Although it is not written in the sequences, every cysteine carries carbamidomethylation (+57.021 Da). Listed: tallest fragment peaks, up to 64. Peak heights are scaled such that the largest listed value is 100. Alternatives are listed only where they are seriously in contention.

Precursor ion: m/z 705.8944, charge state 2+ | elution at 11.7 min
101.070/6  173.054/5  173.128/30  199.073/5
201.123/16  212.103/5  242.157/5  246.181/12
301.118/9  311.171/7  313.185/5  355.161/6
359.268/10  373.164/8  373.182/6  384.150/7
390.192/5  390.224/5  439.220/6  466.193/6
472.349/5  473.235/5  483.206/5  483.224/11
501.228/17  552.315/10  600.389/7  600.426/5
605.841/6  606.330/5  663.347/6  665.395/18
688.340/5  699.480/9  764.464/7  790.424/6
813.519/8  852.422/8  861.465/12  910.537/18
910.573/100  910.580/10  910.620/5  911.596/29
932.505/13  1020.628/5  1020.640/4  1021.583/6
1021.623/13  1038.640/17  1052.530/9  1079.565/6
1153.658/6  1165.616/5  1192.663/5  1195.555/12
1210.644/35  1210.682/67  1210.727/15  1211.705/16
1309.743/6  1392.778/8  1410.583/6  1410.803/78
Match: TVGDQPNVQLIVK, probable
Modifications: none | Elemental formula: C62H107N17O20 | Monoisotopic mass: 1409.7878 Da | Matched intensity: 61% | Bonds covered: 10 of 12 | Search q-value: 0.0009 | Measured neutral mass: 1409.774 Da | Order not fixed by the main ion series: V8-Q9, V12-K13
Fragment ions: Imm-Q 101.070, int. GD 173.054, a2 173.128, b2 201.123, int. PN 212.103, y2 246.181, int. PNV 311.171, b4-18 355.161, y3 359.268, y4 472.349, a5 473.235, b5-18 483.224, b5 501.228, int. PNVQL 552.315, y11^2 605.841, int. PNVQLI 665.395, y6 699.480, y7 813.519, y8 910.573, y9-17 1021.623, y9 1038.640, b10 1052.530, y10 1153.658, b11 1165.616, y11-18 1192.663, y11 1210.682, y12 1309.743, precursor 1410.803

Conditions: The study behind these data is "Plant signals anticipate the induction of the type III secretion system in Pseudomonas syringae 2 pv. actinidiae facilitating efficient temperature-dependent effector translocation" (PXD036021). Sampled organism(s): Pseudomonas syringae. Digestion: trypsin. Spectrometer: TripleTOF 5600.